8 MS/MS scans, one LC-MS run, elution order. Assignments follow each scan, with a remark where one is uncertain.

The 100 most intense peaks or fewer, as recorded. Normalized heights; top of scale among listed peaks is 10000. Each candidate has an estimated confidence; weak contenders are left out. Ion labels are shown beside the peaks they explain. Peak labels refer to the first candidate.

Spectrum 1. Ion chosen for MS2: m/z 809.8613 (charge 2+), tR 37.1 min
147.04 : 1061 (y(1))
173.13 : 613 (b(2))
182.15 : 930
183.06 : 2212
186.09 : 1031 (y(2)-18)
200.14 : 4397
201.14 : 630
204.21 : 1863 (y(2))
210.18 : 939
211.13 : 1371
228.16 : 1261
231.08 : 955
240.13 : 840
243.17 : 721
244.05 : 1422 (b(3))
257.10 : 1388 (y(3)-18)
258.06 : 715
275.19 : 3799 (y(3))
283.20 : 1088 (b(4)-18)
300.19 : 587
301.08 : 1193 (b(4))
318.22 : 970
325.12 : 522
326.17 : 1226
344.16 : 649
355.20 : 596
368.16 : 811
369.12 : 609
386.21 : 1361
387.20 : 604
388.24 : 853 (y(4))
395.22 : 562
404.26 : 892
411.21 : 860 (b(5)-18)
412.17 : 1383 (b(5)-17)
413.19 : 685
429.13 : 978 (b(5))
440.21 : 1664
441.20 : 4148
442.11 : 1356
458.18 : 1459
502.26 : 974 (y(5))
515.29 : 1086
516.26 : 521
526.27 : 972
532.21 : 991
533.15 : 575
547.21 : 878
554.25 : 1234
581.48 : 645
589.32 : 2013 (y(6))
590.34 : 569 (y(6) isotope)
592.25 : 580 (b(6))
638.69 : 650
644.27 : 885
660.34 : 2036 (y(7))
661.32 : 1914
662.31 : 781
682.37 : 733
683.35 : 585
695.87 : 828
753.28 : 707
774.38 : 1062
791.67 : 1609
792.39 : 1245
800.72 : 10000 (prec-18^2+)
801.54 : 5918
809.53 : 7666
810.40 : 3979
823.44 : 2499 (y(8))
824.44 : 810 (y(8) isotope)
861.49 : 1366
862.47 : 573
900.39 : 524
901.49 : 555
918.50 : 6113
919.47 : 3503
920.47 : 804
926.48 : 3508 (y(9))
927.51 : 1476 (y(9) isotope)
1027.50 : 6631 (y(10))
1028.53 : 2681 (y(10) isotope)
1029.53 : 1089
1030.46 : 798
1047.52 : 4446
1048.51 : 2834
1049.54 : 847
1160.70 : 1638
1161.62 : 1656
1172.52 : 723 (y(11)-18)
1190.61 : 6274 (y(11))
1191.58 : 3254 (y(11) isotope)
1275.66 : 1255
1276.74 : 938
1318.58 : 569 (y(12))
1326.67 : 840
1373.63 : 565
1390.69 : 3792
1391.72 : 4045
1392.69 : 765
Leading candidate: GDAGQYTCYASNIAGK [highly likely, 90%]
Precursor neutral mass: 1617.708 Da

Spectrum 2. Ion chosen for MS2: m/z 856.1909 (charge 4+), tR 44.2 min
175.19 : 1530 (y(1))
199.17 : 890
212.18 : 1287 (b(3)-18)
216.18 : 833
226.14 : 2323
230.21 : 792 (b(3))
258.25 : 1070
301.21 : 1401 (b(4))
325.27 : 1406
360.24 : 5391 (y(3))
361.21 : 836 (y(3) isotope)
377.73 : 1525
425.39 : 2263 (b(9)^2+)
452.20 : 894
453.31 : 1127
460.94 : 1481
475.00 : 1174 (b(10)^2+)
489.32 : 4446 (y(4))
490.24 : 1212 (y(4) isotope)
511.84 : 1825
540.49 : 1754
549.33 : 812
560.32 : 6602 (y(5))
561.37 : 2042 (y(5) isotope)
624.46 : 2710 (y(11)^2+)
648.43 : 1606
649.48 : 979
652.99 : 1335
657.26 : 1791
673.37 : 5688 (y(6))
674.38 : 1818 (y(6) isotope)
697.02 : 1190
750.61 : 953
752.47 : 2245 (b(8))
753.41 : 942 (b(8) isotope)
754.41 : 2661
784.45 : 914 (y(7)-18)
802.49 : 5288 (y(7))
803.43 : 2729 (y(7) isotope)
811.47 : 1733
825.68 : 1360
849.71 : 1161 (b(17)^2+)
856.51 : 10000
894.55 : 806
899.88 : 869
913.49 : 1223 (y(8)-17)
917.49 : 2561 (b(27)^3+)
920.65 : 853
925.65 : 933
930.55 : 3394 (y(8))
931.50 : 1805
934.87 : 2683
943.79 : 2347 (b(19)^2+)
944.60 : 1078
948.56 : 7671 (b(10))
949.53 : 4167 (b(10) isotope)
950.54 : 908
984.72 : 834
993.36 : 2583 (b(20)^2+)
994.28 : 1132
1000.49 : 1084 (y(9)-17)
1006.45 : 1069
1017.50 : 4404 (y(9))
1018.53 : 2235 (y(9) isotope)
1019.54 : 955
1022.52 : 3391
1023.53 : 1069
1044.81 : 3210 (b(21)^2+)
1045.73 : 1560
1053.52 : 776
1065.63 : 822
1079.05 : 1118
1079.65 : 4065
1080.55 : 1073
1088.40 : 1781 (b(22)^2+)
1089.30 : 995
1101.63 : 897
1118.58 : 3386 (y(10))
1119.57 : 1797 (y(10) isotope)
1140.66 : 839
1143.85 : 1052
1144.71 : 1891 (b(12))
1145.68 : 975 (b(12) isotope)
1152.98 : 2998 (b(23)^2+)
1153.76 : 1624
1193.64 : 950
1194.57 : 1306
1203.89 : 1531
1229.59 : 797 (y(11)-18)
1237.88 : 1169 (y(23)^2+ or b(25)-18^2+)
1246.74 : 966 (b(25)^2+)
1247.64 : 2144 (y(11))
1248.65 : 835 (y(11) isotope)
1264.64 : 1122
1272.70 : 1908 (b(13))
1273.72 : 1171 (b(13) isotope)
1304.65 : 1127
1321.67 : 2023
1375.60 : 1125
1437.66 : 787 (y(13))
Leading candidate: ASAAPKPEPVPVQKPTVTSVCSETSQELAEGQR [highly likely, 90%]
Precursor neutral mass: 3420.734 Da

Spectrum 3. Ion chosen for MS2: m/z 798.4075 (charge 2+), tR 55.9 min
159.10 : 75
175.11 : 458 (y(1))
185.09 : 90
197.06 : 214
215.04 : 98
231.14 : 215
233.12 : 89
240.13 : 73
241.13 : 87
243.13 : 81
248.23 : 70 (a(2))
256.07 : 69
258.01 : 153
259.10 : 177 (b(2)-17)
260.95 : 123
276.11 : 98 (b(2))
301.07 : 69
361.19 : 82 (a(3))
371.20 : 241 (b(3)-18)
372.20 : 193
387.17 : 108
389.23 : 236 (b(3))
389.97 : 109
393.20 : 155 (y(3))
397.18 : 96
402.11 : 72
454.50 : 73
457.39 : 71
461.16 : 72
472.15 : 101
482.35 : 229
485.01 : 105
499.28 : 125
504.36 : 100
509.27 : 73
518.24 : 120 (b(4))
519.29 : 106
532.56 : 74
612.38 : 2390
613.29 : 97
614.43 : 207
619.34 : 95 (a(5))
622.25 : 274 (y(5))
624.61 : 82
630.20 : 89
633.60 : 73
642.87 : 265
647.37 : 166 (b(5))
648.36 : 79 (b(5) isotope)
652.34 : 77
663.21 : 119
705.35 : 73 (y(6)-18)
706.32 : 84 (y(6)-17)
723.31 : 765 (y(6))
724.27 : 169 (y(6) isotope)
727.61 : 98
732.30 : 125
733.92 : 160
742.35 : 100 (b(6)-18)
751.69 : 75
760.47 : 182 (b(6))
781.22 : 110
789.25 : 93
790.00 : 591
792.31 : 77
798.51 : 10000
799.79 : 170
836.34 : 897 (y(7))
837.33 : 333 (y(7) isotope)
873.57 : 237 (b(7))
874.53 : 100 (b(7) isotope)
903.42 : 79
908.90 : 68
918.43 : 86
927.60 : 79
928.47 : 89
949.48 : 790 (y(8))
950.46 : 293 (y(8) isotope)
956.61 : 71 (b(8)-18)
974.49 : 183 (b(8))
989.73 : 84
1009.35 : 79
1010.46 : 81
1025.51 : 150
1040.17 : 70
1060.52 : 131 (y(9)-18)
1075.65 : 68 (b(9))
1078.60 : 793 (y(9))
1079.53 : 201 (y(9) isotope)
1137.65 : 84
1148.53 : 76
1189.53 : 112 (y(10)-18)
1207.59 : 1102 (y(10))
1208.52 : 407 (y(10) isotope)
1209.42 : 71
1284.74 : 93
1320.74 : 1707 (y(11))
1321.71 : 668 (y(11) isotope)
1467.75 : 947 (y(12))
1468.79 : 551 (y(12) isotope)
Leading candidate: KFLEELLTTQCDR [highly likely, 90%]
Precursor neutral mass: 1594.800 Da

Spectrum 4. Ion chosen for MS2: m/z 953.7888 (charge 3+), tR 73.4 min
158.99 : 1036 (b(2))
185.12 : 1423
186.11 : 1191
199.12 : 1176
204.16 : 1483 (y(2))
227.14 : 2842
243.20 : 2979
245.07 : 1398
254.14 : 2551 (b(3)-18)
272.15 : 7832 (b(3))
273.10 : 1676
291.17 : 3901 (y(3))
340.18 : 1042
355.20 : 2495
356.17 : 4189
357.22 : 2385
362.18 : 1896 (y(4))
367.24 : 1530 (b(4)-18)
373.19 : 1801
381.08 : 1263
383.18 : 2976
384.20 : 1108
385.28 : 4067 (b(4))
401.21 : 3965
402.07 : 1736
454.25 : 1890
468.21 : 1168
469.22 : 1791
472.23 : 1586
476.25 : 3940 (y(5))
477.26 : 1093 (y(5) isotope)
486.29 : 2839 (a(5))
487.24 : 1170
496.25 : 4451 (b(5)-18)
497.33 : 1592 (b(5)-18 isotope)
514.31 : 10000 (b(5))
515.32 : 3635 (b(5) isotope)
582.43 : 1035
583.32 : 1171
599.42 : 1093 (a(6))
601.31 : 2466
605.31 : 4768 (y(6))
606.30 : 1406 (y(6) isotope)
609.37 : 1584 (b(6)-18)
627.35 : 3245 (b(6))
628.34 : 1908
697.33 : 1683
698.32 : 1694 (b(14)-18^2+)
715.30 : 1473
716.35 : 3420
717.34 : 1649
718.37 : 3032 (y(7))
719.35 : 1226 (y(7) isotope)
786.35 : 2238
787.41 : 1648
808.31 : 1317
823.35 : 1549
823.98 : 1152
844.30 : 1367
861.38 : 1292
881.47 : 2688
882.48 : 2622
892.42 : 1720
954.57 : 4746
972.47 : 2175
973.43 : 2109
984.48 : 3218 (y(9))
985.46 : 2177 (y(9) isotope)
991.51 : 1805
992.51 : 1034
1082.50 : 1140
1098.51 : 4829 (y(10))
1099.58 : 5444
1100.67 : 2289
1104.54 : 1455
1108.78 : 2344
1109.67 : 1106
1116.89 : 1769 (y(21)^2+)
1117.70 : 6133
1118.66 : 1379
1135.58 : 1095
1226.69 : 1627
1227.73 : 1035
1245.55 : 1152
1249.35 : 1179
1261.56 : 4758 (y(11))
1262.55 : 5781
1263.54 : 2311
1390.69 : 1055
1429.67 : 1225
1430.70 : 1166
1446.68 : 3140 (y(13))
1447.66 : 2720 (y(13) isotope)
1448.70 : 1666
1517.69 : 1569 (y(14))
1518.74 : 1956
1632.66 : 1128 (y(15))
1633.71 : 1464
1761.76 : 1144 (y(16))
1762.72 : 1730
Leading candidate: SAILEIPSSTVEDAGQYNCYIENASGK [highly likely, 90%]
Precursor neutral mass: 2858.345 Da

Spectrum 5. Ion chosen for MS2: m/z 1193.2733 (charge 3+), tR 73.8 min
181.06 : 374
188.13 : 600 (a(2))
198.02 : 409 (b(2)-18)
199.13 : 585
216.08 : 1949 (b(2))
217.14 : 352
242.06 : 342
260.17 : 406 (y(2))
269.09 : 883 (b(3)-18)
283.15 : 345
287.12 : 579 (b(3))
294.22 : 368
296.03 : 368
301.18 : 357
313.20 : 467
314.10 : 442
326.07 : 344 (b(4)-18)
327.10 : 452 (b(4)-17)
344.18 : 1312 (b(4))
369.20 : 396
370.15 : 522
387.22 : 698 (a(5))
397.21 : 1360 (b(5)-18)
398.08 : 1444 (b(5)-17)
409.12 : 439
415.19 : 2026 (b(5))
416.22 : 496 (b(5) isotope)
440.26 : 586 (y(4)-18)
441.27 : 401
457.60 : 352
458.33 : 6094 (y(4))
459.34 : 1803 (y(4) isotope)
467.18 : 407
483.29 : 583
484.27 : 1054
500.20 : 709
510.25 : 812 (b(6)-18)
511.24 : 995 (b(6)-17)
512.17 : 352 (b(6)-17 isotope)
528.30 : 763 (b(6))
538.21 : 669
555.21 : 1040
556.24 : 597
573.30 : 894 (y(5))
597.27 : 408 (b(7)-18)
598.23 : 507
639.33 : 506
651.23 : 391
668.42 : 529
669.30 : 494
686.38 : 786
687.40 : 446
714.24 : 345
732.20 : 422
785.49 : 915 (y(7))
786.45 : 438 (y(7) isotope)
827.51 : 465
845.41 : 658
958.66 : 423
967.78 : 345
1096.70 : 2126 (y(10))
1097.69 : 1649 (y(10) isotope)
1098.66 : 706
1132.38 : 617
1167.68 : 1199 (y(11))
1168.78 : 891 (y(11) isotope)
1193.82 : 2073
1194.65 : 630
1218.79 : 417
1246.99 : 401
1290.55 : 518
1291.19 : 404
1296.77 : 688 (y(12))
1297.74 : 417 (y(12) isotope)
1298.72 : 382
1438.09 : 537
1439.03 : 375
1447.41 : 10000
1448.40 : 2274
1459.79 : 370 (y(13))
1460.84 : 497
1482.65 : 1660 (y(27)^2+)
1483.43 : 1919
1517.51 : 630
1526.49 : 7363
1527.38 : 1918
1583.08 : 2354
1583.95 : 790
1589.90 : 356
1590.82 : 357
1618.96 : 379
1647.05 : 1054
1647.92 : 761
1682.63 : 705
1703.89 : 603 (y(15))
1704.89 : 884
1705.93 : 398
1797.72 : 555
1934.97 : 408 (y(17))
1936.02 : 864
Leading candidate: NTAGAISAPSESTETIICKDEYEAPTIVLDPTIK [highly likely, 90%]
Precursor neutral mass: 3576.798 Da

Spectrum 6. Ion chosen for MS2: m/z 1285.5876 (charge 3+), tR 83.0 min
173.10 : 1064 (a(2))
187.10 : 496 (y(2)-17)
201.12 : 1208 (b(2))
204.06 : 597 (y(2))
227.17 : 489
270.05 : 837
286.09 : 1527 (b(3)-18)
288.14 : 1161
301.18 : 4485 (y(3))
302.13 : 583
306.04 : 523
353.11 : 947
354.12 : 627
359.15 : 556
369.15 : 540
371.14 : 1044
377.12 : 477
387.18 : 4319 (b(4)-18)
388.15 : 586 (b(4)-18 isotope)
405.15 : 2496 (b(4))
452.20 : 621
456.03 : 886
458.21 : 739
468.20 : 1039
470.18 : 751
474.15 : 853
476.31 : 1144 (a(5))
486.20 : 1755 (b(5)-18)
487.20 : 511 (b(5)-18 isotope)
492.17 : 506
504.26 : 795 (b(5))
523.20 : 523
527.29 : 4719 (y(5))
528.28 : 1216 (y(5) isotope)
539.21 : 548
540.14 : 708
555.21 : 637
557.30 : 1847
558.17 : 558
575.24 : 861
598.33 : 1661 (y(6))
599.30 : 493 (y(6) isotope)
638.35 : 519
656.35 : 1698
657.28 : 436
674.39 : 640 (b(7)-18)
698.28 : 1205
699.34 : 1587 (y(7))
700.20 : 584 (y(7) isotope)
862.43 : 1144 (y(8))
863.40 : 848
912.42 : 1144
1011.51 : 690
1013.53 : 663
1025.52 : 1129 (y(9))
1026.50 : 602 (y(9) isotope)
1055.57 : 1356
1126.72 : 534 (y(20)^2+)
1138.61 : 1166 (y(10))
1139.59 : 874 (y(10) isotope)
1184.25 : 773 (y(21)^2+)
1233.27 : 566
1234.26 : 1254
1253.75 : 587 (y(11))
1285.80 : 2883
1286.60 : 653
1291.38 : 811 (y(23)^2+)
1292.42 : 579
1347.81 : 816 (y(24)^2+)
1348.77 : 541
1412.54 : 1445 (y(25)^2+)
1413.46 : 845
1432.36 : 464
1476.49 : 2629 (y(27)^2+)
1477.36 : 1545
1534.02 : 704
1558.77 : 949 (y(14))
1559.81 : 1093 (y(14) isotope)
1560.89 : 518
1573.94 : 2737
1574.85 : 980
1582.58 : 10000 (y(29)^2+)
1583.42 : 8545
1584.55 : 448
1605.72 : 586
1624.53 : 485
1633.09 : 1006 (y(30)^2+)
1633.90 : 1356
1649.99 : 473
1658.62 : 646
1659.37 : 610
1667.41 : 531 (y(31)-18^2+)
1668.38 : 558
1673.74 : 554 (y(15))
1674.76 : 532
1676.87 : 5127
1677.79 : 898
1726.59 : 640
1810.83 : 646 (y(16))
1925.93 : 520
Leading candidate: VTCTVSTPDGAELDVDVVENHDGTFDIYYTAPEPGK [highly likely, 90%]
Precursor neutral mass: 3853.741 Da

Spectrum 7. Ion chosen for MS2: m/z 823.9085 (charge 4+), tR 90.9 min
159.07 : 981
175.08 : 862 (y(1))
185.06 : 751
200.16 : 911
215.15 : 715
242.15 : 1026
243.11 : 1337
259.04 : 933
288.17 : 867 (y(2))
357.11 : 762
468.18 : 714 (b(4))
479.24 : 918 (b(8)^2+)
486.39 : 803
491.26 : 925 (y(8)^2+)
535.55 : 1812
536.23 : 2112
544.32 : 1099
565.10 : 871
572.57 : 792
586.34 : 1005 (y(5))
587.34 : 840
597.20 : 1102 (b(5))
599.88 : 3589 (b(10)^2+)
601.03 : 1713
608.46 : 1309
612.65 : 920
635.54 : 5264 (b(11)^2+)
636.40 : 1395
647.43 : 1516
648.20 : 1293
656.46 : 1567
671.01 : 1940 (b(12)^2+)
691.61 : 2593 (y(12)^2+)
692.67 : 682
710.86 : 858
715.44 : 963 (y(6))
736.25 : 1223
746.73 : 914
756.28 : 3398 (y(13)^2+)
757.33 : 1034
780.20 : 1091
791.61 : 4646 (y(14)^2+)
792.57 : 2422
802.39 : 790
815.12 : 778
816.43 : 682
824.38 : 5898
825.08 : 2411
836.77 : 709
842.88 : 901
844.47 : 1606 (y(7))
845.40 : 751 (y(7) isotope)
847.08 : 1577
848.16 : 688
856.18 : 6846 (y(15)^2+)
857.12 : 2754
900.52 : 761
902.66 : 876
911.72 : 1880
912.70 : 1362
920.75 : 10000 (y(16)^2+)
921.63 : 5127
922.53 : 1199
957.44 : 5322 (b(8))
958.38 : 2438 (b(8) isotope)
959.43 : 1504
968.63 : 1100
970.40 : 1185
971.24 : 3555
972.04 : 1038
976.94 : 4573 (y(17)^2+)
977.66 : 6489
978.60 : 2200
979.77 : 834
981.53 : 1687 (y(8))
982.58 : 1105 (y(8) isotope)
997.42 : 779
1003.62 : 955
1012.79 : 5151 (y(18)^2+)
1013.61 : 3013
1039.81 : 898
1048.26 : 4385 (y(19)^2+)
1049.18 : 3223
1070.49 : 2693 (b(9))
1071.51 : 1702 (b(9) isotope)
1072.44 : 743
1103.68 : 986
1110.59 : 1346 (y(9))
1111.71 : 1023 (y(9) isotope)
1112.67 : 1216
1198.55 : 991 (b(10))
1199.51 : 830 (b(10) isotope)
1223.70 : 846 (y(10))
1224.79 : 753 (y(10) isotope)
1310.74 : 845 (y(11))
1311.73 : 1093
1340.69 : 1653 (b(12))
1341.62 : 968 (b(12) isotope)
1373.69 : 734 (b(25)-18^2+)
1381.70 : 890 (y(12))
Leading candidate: [-17.0265]-QVEQEKCELQAALEEAEASLEHEEGKILR [about even, 45%] or [-17.0265]-QVEQEKCEIQAALEEAEASLEHEEGKILR [about even, 45%]
The I/L forms fit the peaks equally well.
Precursor neutral mass: 3291.605 Da

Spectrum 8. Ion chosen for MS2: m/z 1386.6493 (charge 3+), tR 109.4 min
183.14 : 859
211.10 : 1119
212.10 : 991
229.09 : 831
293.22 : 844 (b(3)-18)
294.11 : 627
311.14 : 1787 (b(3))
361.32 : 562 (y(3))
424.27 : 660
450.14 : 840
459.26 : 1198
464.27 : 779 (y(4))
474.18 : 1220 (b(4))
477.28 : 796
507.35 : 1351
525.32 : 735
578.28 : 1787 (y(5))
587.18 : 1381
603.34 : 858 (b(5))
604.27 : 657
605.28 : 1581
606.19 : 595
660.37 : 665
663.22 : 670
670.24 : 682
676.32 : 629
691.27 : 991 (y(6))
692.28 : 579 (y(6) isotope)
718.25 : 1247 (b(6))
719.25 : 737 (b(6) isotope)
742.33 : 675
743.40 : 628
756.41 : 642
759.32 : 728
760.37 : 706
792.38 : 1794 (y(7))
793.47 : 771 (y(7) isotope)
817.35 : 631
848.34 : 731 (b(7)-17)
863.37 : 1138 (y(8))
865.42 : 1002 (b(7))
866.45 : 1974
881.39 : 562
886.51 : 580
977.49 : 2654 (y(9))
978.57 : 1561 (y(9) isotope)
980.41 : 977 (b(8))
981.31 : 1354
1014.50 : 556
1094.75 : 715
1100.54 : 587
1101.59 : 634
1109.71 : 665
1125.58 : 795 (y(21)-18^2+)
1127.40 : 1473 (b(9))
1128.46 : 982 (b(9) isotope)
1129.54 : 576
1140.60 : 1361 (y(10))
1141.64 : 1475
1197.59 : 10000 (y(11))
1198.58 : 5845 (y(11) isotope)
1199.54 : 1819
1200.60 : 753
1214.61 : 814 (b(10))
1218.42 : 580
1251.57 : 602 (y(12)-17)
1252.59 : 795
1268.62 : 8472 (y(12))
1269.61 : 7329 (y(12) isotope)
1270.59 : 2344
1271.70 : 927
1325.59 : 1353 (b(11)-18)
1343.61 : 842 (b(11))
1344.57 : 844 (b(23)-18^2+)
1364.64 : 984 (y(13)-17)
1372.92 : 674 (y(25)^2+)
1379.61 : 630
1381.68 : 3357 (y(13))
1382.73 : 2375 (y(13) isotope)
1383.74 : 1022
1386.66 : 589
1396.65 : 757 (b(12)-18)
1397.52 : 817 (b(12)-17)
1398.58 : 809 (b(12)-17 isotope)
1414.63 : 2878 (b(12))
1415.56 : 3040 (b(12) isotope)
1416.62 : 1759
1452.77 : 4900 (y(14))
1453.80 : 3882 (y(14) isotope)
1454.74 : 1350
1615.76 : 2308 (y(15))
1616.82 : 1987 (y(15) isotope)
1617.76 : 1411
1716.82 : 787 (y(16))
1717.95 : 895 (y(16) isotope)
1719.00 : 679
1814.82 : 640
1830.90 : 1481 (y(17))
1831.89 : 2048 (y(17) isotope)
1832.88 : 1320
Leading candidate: NPVYEDFDFSEAPMFTQPLVNTYAIAGYNATLNCSVR [highly likely, 90%]
Precursor neutral mass: 4156.926 Da

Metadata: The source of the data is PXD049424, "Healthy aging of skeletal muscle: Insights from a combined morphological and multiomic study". Material from Homo sapiens was analysed. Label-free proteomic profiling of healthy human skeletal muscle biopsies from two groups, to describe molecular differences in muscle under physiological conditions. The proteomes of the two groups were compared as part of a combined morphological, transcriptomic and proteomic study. Sample details: material: skeletal muscle biopsy; clinical group: healthy (no neuromuscular disorder); extract: whole tissue protein lysate, tryptic digest. Enzyme: trypsin. Note that the data were acquired on Orbitrap Fusion Lumos with HCD fragmentation. Fragment tolerance: 0.5 m/z.